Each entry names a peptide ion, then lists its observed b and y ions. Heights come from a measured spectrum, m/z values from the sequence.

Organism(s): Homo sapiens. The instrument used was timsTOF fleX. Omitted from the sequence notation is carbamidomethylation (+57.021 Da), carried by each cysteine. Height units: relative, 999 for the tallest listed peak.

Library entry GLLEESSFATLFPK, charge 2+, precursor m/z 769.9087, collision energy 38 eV
[284.197, 717](b3)  [391.234, 869](y3)  [413.239, 610](b4)
[504.318, 541](y4)  [542.282, 313](b5)  [605.366, 999](y5)
[629.314, 526](b6)  [676.403, 496](y6)  [823.471, 267](y7)
[863.415, 381](b8)  [910.503, 503](y8)  [934.452, 381](b9)
[997.535, 839](y9)  [1035.499, 297](b10)  [1126.578, 282](y10)
[1148.583, 290](b11)  [1255.620, 480](y11)  [1368.705, 420](y12)

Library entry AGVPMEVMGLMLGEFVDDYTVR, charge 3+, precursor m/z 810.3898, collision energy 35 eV
[274.187, 242](y2)  [434.214, 858](y7++)  [585.270, 474](b6)
[653.325, 272](y5)  [684.339, 101](b7)  [768.352, 999](y6)
[815.379, 414](b8)  [867.421, 585](y7)  [987.471, 363](y17++)
[1143.532, 394](y9)  [1200.553, 494](y10)  [1444.678, 494](y12)

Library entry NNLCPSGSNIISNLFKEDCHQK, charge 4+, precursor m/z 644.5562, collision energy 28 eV
[502.208, 412](b4)  [572.261, 554](y4)  [602.793, 528](y9++)
[659.814, 632](y10++)  [686.293, 155](b6)  [687.288, 303](y5)
[703.330, 477](y11++)  [743.314, 348](b7)  [759.872, 748](y12++)
[816.331, 406](y6)  [816.414, 999](y13++)  [830.346, 122](b8)
[873.436, 432](y14++)  [916.952, 258](y15++)  [944.389, 180](b9)
[944.425, 251](y7)  [945.462, 354](y16++)  [988.978, 432](y17++)
[1037.505, 451](y18++)  [1057.473, 58](b10)  [1091.494, 316](y8)

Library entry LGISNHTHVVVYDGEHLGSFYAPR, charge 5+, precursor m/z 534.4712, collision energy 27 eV
[272.172, 603](y2)  [284.197, 333](b3)  [343.209, 306](y3)
[430.722, 648](b8++)  [480.257, 180](b9++)  [506.272, 873](y4)
[524.272, 603](y9++)  [529.791, 999](b10++)  [579.325, 693](b11++)
[588.793, 477](y10++)  [617.304, 783](y11++)  [653.341, 387](y5)
[674.818, 630](y12++)  [723.378, 198](b7)  [740.373, 225](y6)
[756.349, 513](y13++)  [805.884, 81](y14++)  [811.402, 486](b15++)
[855.418, 576](y15++)  [860.437, 387](b8)  [879.932, 576](b16++)
[910.478, 414](y8)  [959.506, 396](b9)  [964.984, 675](b18++)
[1008.500, 540](b19++)  [1058.574, 468](b10)

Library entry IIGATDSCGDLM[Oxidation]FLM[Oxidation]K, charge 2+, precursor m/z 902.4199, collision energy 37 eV
[355.234, 999](b4)  [456.282, 478](b5)  [571.309, 520](b6)
[658.341, 492](b7)  [701.336, 295](y5)  [814.420, 788](y6)
[818.371, 155](b8)  [875.393, 591](b9)  [929.447, 380](y7)
[986.469, 718](y8)  [1103.504, 380](b11)  [1233.531, 816](y10)
[1449.606, 324](y12)

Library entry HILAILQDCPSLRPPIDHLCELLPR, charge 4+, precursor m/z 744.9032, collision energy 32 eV
[251.150, 599](b2)  [364.234, 710](b3)  [435.271, 999](b4)
[450.752, 633](y7++)  [498.340, 389](y4)  [519.282, 833](y8++)
[548.355, 555](b5)  [581.308, 877](b10++)  [627.382, 522](y5)
[661.440, 522](b6)  [759.417, 366](b13++)  [787.413, 855](y6)
[789.498, 100](b7)  [808.440, 500](y13++)  [900.497, 366](y7)
[904.525, 100](b8)  [913.011, 977](b16++)  [957.025, 477](y16++)
[970.525, 588](b17++)  [1037.556, 333](y8)  [1039.054, 500](b18++)
[1094.554, 233](y18++)  [1158.583, 655](y19++)  [1215.125, 544](y20++)
[1459.773, 100](y12)

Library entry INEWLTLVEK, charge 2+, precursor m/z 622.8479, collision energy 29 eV
[228.134, 58](b2)  [276.155, 335](y2)  [357.177, 635](b3)
[375.224, 260](y3)  [488.308, 266](y4)  [543.256, 358](b4)
[589.356, 572](y5)  [656.340, 277](b5)  [702.440, 728](y6)
[757.388, 173](b6)  [870.472, 127](b7)  [888.519, 399](y7)
[1017.562, 999](y8)  [1131.604, 387](y9)

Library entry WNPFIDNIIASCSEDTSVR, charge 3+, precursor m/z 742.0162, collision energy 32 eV
[462.267, 385](y4)  [477.203, 525](y8++)  [520.719, 999](y9++)
[658.335, 163](b5)  [793.369, 229](y7)  [887.405, 363](b7)
[1040.431, 518](y9)  [1111.468, 185](y10)  [1113.573, 363](b9)

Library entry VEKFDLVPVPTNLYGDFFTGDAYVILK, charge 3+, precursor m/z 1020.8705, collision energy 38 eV
[472.349, 147](y4)  [514.295, 683](b9++)  [619.309, 431](b5)
[706.450, 494](y6)  [726.909, 810](b13++)  [732.393, 547](b6)
[804.901, 652](y14++)  [808.440, 463](b14++)  [821.477, 137](y7)
[831.461, 894](b7)  [861.443, 999](y15++)  [878.498, 105](y8)
[894.464, 831](b16++)  [928.514, 536](b8)  [967.999, 547](b17++)
[968.988, 778](y17++)  [979.546, 641](y9)  [1017.515, 431](y18++)
[1027.582, 662](b9)  [1041.533, 810](b18++)  [1115.575, 704](y20++)
[1120.567, 515](b20++)  [1126.614, 358](y10)  [1165.109, 105](y21++)
[1225.683, 242](b11)  [1273.683, 421](y11)  [1339.726, 452](b12)
[1388.710, 126](y12)

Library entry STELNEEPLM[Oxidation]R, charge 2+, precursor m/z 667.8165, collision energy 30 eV
[318.130, 349](b3)  [431.214, 248](b4)  [532.291, 408](y4)
[545.257, 112](b5)  [661.334, 999](y5)  [674.299, 360](b6)
[790.376, 573](y6)  [803.342, 355](b7)  [904.419, 414](y7)
[1013.479, 154](b9)  [1017.503, 95](y8)  [1146.546, 154](y9)